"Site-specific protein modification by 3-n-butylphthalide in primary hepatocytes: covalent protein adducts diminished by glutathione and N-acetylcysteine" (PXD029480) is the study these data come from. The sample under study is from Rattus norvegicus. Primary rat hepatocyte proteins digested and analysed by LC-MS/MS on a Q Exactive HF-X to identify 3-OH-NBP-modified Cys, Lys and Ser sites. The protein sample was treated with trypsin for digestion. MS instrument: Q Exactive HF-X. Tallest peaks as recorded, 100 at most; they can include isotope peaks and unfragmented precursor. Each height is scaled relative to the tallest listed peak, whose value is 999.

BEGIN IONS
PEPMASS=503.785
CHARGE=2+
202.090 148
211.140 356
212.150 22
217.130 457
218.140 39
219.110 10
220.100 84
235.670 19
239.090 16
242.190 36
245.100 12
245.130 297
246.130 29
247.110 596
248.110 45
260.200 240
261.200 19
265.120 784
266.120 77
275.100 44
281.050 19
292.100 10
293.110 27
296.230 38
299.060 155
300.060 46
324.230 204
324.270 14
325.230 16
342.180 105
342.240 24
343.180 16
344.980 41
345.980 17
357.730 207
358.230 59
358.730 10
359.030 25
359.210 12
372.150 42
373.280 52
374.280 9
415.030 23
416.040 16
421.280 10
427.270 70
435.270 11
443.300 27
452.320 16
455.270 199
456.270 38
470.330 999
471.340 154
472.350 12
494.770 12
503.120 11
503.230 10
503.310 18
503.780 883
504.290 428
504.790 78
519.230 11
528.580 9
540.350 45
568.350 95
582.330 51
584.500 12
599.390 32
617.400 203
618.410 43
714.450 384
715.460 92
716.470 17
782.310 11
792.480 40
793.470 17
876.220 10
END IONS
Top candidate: EYPFPLIK - 0.99
Monoisotopic mass: 1005.5535 Da; Explained intensity: 57%; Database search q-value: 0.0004; Species: Rattus norvegicus; Observed mass: 1005.555 Da; Specificity: one end was not made by the enzyme
Assigned peaks:
y2 260.200
y3 373.280
y4 470.330
y4^2 235.670
y5 617.400
y6 714.450
y6^2 357.730
b2 293.110
y4-18 452.320
b2-18 275.100
b3-18 372.150
b4-18 519.230
a2 265.120
p-18^2 494.770
p^2 503.780
internal PF 245.130
internal PLI 324.230
internal PFP 342.180
internal PFPLI 568.350
internal PLI M+1 325.230
internal PFP M+1 343.180
y6^2 M+1 358.230
y6^2 M+2 358.730
y3 M+1 374.280
y6 M+1 715.460
y6 M+2 716.470